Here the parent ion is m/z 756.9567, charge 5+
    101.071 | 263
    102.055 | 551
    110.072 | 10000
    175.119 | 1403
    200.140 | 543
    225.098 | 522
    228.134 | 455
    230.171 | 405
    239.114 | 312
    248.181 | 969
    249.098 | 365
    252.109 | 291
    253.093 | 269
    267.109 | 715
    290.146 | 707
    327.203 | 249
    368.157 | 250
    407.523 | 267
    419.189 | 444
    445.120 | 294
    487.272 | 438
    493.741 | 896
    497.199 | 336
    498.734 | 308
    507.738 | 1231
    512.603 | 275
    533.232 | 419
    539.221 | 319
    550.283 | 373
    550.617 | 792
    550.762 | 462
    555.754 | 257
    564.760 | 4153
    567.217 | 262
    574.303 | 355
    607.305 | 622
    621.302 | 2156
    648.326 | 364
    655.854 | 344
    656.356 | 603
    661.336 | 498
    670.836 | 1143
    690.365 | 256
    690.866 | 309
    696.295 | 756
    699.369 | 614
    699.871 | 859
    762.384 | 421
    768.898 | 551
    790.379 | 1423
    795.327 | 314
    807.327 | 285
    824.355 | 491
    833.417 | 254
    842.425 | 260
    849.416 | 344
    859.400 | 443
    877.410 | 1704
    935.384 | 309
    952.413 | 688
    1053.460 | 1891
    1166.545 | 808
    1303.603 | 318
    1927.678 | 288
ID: (tmt)-QESSESHNIVITEHEVAQDDHLTQQYNEDR
Estimated probability: 0.99
Mods: a TMT 6/10/11-plex tag on the N-terminus; Theoretical neutral mass: 3779.7462 Da; Error: +0.2 ppm; Explained intensity: 81%; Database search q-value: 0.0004; From protein: Semenogelin-2 (SEMG2, Q02383); Precursor neutral mass: 3779.747 Da; Order not shown by the fragments: Q1-E2, I11-E13, H14-D20
Fragment matches: 101.071 (imm(Q)), 102.055 (imm(E)), 110.072 (imm(H)), 175.119 (y1), 200.140 (internal NI-CO), 225.098 (internal SH), 228.134 (internal NI), 230.171 (intact tag), 239.114 (internal EH-CO), 249.098 (internal EH-H2O), 252.109 (internal HN), 253.093 (internal DH), 267.109 (internal EH), 290.146 (y2), 327.203 (internal NIV), 368.157 (internal TEH), 419.189 (y3), 487.272 (b2), 497.199 (internal TEHE), 498.734 (b7-H2O^2+), 507.738 (b7^2+), 533.232 (y4), 555.754 (b8-H2O^2+), 564.760 (b8^2+), 574.303 (b3), 621.302 (b9^2+), 661.336 (b4), 670.836 (b10^2+), 696.295 (y5), 762.384 (a5), 768.898 (b12-H2O^2+), 790.379 (b5), 807.327 (y6-NH3), 824.355 (y6), 833.417 (b13-H2O^2+), 842.425 (b13^2+), 849.416 (a6), 859.400 (b6-H2O), 877.410 (b6), 935.384 (y7-NH3), 952.413 (y7), 1053.460 (y8), 1166.545 (y9), 1303.603 (y10)

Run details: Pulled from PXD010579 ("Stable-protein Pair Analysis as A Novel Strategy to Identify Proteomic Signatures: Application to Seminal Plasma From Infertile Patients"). Species sampled: Homo sapiens. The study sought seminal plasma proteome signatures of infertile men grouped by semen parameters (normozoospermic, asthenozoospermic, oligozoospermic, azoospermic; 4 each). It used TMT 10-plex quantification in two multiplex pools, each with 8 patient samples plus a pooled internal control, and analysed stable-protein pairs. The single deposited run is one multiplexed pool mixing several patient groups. Sample details: material: seminal plasma. Protease: trypsin. The spectra come from LTQ Orbitrap Velos, and fragmentation was by HCD.